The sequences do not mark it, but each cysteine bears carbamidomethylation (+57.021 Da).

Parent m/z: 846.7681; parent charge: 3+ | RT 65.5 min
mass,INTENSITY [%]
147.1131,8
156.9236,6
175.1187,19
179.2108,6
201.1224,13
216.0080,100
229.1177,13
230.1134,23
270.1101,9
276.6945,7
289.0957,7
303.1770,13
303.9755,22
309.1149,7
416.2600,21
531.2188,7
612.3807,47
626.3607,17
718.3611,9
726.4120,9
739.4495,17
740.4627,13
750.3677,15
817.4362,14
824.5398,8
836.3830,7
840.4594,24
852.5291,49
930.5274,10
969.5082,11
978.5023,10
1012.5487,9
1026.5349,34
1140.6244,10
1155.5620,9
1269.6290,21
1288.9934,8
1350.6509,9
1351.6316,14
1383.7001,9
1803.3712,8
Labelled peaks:
y1: 175.12
internal-CQ: 289.10
y2: 303.18
y3: 416.26
internal-ICQE: 531.22
y5: 612.38
b5: 626.36
y6: 726.41
b6: 739.45
y7: 840.46
b7: 852.53
y8: 969.51
b8: 1012.55
y9: 1026.53
b9: 1140.62
y10: 1155.56
y11: 1269.63
b11: 1383.70
Proposed peptide: LRNIELICQENEGENNPVLQR, 0.90
Mods: only the fixed ones | Share of listed intensity explained: 49% | Bonds covered: 15 of 20 | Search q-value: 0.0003

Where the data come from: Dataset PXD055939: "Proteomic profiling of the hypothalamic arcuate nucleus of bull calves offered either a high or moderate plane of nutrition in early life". Species sampled: Bos taurus. Sample details: material: hypothalamic arcuate nucleus. The protease used was trypsin. The mass spectrometer used was Q Exactive HF, with HCD as the fragmentation method.